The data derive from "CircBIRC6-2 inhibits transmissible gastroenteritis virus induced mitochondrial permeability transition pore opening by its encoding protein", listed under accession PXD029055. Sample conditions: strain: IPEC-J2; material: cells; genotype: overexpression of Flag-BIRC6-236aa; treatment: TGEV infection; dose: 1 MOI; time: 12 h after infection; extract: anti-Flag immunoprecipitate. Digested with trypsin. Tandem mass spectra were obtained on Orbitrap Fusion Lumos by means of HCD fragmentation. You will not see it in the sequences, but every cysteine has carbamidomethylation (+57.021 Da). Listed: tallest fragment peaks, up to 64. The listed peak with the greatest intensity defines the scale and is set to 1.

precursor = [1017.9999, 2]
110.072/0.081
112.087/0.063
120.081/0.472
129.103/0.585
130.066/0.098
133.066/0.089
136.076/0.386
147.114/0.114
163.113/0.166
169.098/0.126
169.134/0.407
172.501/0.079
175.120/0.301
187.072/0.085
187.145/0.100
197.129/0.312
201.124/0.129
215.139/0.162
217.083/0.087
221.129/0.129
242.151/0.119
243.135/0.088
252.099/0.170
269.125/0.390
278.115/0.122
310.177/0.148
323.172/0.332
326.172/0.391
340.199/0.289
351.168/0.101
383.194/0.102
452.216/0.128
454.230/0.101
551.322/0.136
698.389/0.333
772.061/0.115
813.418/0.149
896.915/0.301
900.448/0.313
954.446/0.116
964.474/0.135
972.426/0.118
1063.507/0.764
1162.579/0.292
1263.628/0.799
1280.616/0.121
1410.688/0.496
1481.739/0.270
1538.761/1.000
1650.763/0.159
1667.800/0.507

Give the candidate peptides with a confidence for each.
NGPVEGAFTVYSDFLQYK - 99%

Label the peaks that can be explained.
120.081  imm. F
129.103  y1-H2O
136.076  imm. Y
147.114  y1
169.134  PV-CO internal
187.072  EG internal
197.129  PV internal
201.124  TV internal
242.151  LQ internal
252.099  b3-NH3
269.125  b3
310.177  y2
326.172  PVE internal
351.168  b4-NH3
383.194  GPVE internal
454.230  PVEGA internal
551.322  y4
698.389  y5
813.418  y6
900.448  y7
1063.507  y8
1162.579  y9
1263.628  y10
1410.688  y11
1481.739  y12
1538.761  y13
1650.763  y14-NH3
1667.800  y14

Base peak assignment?
The annotation at m/z 1538.761 is y13, which stands for the last 13 residues (GAFTVYSDFLQYK), charge 1+.

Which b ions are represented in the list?
b3.

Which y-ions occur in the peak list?
y1, y2, y4, y5, y6, y7, y8, y9, y10, y11, y12, y13 and y14.